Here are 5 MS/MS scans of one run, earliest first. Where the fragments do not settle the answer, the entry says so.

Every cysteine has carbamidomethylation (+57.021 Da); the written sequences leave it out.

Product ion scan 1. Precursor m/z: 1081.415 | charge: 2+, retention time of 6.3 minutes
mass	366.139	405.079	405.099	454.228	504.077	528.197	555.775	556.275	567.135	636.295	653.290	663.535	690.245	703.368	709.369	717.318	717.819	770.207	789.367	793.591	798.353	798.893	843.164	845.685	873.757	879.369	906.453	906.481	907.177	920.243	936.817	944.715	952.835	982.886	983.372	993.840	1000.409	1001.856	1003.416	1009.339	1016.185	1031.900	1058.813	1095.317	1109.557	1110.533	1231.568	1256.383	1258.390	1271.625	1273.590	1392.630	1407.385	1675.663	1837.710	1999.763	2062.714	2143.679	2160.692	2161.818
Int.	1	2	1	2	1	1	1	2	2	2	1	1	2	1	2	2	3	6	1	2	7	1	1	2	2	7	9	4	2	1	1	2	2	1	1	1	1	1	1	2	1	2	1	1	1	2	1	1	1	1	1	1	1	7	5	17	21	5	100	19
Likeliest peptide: KS[Phospho]DSSSAS[Phospho]VCSIDSTDDLK
Posterior probability: 10%
Could also be: KSDS[Phospho]SSAS[Phospho]VCSIDSTDDLK, 10%; KSDSSS[Phospho]AS[Phospho]VCSIDSTDDLK, 5%; KSDSS[Phospho]SAS[Phospho]VCSIDSTDDLK, 5%; other, 70%
Identified fragments (top candidate): 2161.818 is prec; 906.453 is y8; 1009.339 is b9; 1392.630 is y13-H3PO4; 1256.383 is b11

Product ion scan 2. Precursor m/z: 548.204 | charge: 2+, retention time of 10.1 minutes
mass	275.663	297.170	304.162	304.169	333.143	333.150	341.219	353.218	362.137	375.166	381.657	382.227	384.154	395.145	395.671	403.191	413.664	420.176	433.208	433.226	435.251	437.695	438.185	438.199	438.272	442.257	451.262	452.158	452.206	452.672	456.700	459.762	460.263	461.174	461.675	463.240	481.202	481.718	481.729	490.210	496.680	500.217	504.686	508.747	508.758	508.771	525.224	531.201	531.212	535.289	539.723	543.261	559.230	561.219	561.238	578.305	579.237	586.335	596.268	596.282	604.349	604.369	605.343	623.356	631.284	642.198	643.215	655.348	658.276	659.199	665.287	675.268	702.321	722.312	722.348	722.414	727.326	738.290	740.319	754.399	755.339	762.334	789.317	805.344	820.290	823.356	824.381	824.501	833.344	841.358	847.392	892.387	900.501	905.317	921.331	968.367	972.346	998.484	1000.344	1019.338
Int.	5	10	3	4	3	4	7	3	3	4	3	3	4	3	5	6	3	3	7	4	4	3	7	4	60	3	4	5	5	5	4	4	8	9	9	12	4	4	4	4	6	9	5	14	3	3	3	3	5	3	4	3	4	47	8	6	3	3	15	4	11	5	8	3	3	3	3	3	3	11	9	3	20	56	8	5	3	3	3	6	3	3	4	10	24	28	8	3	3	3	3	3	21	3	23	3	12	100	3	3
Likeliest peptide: SSTGS[Phospho]YEER
Posterior probability: 99%
Modified residues: phosphorylation on S5; Matched intensity: 24%; Bonds covered: 7 of 8; Protein's organism: Homo sapiens
Identified fragments: 722.312 is y6-H3PO4; 823.356 is y7-H3PO4; 820.290 is y6; 921.331 is y7; 596.268 is y4; 461.675 is y7++ 13C; 461.174 is y7++; 665.287 is y5-H3PO4; 433.208 is y3; 504.686 is y8++; 452.158 is y7-H2O++; 333.150 is y5-H3PO4++; 579.237 is y4-NH3; 304.162 is y2; 333.143 is b4

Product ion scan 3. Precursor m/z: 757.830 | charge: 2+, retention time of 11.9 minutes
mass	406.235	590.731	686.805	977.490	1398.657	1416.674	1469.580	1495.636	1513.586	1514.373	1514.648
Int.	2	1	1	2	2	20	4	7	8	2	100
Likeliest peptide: SSQHGGSS[Phospho]TSLASTK
Posterior probability: 15%
Could also be: SSQHGGS[Phospho]STSLASTK, 15%; SSQHGGSSTS[Phospho]LASTK, 10%; SSQHGGSST[Phospho]SLASTK, 5%; other, 55%
Identified fragments (top candidate): 1514.648 is prec; 977.490 is y11-H3PO4; 406.235 is y4; 590.731 is b12++

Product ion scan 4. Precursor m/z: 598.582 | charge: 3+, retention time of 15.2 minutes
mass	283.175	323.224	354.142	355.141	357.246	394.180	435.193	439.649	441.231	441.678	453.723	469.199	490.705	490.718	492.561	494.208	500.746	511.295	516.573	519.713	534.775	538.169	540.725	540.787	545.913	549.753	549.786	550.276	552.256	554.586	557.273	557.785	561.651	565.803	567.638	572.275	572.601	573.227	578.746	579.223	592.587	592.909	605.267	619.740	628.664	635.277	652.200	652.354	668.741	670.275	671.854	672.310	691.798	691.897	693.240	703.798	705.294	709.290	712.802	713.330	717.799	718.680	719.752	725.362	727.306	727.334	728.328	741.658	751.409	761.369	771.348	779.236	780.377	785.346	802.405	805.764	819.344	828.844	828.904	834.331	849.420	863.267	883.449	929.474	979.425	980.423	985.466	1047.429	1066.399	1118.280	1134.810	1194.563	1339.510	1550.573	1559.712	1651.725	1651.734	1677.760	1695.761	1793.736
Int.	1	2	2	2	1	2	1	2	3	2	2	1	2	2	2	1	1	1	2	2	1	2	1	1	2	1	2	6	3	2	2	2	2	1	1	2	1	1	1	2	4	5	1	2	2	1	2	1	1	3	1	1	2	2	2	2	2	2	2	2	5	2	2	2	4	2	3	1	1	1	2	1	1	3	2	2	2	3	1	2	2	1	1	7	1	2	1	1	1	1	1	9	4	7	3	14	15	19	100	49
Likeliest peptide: HSENETS[Phospho]DREDGLPK
Posterior probability: 65%
Could also be: HSENET[Phospho]SDREDGLPK, 25%
Protein's organism: Homo sapiens
Identified fragments (top candidate): 1793.736 is prec; 1550.573 is b13; 929.474 is y8; 550.276 is y10-H3PO4++; 592.909 is prec-NH3+++; 1339.510 is b12-H3PO4; 592.587 is prec-H2O+++; 828.844 is y14++; 519.713 is b9-H3PO4++; 354.142 is b3; 579.223 is b5-H2O; 357.246 is y3; 511.295 is y5-H2O

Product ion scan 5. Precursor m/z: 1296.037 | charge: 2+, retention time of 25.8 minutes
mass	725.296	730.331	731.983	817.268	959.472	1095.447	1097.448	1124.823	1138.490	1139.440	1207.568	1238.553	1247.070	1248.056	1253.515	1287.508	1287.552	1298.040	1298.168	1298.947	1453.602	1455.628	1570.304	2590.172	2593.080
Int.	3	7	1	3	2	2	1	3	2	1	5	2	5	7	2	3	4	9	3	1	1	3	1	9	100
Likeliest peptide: S[Phospho]RSLSNSNPDISGTPTS[Phospho]PDDEVR
Posterior probability: 25%
Could also be: SRS[Phospho]LSNSNPDISGTPTS[Phospho]PDDEVR, 15%; SRSLS[Phospho]NSNPDISGTPTS[Phospho]PDDEVR, 10%; other, 50%
Identified fragments (top candidate): 730.331 is y6; 1247.070 is prec-H3PO4++; 725.296 is b6; 1287.508 is prec-NH3++; 1253.515 is y11; 1095.447 is y9; 1453.602 is y13

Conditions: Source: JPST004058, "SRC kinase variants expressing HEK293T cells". This sample is of Homo sapiens origin. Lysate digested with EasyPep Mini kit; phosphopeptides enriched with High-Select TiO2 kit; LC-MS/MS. Conditions of this sample: strain: HEK293T; material: cell lysate; extract: TiO2 phosphopeptide enrichment. Protease: trypsin.